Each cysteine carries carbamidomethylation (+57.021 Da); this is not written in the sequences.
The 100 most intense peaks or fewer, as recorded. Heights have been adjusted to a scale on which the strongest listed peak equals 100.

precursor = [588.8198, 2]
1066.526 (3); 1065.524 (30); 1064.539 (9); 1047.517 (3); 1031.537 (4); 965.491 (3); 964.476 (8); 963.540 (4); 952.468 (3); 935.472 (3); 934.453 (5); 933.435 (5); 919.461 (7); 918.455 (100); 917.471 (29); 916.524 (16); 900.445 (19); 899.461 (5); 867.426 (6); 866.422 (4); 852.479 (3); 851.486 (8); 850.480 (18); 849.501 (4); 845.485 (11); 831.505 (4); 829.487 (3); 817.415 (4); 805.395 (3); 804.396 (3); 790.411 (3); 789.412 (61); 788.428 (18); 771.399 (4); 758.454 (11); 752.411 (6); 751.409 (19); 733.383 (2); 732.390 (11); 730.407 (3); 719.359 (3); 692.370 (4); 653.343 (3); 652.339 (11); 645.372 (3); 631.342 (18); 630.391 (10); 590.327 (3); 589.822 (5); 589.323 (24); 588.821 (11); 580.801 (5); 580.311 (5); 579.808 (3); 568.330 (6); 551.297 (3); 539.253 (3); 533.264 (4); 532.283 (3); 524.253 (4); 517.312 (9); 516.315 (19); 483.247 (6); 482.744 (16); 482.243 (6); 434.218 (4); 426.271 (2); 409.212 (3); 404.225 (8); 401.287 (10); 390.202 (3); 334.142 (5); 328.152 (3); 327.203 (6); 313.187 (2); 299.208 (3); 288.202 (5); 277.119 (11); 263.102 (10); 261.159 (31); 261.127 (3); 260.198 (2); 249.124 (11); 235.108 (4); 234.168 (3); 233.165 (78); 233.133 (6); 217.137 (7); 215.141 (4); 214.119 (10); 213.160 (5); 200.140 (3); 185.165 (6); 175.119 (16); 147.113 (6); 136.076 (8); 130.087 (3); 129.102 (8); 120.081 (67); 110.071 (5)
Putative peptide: M(+15.99)LSALLSGVNR
Match confidence: likely
Other contenders: none in contention
Peaks accounted for:
175.12: y1
233.13: a2
261.13: b2
532.28: b5
579.81: prec-18^2
580.31: prec-17^2
588.82: prec^2
645.37: b6
732.39: b7
758.45: y7
771.40: b8-18
789.41: b8
790.41: b8 M+1
829.49: y8
916.52: y9
Likely co-fragmented peptide: IFEGTNDILR, 2+, precursor 589.32. Ions: b2 261.16, y2 288.20, b3 390.20, y3 401.29, y4 516.32, y7 788.43, y8 917.47, y9 1064.54

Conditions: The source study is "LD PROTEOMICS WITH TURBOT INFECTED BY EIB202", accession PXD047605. The biological material was derived from Scophthalmus maximus. Experimental condition: material: liver lipid droplets; time: 48 hours post-injection; treatment: PBS injection (control). Peptides were produced with trypsin as the protease. Instrument = Q Exactive HF; fragmentation = HCD.